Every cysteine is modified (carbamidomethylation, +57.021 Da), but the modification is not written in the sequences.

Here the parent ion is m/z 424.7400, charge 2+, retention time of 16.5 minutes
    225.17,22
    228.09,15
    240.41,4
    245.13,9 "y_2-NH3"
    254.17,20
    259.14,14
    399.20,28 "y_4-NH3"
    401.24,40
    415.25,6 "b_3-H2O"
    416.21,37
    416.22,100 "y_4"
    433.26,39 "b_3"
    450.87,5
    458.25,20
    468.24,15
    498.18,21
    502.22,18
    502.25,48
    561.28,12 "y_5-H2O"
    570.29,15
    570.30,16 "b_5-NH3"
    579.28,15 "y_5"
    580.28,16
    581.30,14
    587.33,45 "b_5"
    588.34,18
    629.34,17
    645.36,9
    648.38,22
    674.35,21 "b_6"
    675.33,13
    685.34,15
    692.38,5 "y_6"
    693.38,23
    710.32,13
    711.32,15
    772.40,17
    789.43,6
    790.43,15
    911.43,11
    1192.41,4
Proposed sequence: RLYPGSR, probability 0.95
Mass error: -1.2 ppm; Matched intensity: 36%; Protein match: Tetrahedral aminopeptidase (NEF87_001497, A0ABY6HNY3); Location: 99-105; Species: Candidatus Lokiarchaeum; Precursor neutral mass: 847.465 Da; Residues whose order the peaks leave open: P4-G5

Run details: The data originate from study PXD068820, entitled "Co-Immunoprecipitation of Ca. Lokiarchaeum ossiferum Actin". The sample analysed here came from Candidatus Lokiarchaeum ossiferum. Recorded for this sample: material: formaldehyde-crosslinked cell lysate; treatment: IgG beads (control); extract: immunoprecipitation, on-bead digest. Digest: trypsin. The instrument used was timsTOF HT.